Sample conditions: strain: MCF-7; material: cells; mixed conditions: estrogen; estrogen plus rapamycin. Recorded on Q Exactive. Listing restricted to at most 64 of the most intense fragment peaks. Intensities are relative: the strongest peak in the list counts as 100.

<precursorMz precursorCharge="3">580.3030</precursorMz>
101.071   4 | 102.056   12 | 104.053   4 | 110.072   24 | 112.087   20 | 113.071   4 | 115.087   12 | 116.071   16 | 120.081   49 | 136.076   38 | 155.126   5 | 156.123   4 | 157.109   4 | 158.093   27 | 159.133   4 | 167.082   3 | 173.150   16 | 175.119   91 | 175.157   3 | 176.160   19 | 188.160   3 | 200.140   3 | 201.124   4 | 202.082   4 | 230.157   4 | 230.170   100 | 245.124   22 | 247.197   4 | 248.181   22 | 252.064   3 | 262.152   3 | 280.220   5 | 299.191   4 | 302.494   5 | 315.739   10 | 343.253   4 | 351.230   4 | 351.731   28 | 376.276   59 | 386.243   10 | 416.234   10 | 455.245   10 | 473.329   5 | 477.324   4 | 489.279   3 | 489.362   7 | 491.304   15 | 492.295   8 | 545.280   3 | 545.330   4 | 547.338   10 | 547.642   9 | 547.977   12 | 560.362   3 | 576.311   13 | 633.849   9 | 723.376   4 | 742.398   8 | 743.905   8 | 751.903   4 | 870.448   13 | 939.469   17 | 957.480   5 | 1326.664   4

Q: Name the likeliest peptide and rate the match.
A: (+229.16)-K(+229.16)DS(+79.97)FFSNISR
Estimated probability: 99%
Close rivals: none

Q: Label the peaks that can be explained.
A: 175.119 y1, 262.152 y2, 489.279 y4, 576.311 y5, 723.376 y6, 870.448 y7, 351.731 b2++, 157.109 y1-H2O, 158.093 y1-NH3, 245.124 y2-NH3, 939.469 y8-H3PO4, 386.243 b3-H3PO4++, 633.849 b7-H3PO4++, 547.642 p-H3PO4+++, 112.087 imm R-NH3, 120.081 imm F, 230.170 intact tag, 547.977 p-H3PO4+++ M+1

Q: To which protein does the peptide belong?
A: TBC1 domain family member 5 (TBC1D5, Q92609), residues 562 to 571.